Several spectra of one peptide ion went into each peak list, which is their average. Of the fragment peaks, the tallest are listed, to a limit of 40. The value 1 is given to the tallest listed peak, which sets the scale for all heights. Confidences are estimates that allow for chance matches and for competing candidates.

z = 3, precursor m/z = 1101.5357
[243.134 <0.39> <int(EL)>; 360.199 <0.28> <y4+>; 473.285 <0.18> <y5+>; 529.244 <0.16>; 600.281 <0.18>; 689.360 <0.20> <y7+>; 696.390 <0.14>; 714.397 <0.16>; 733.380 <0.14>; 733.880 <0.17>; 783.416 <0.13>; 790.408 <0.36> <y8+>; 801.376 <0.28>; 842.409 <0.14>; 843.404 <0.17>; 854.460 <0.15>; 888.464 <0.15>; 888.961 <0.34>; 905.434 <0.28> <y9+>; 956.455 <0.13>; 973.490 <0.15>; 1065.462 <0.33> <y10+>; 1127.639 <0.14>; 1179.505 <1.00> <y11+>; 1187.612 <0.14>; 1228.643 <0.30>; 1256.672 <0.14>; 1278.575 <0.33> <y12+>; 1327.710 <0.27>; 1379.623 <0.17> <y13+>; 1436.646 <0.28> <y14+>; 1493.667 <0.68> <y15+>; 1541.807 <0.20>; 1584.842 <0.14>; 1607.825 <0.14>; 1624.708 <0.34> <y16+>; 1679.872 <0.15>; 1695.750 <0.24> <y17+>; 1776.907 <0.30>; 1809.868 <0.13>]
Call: STGGC[Carbamidomethyl]GLGLAIVHSIALAMGGTVNC[Carbamidomethyl]DTSELGGAR (confidence 0.90)
Modifications: carbamidomethylation on C5 and carbamidomethylation on C25 | Calculated monoisotopic mass: 3301.5853 Da | Explained intensity: 52% | Bonds covered: 13 of 33 | Species: Escherichia coli | Residues whose order the peaks leave open: S1-L17, S28-E29, G31-R34

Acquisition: organism=Escherichia coli. Precursor fragmentation: HCD.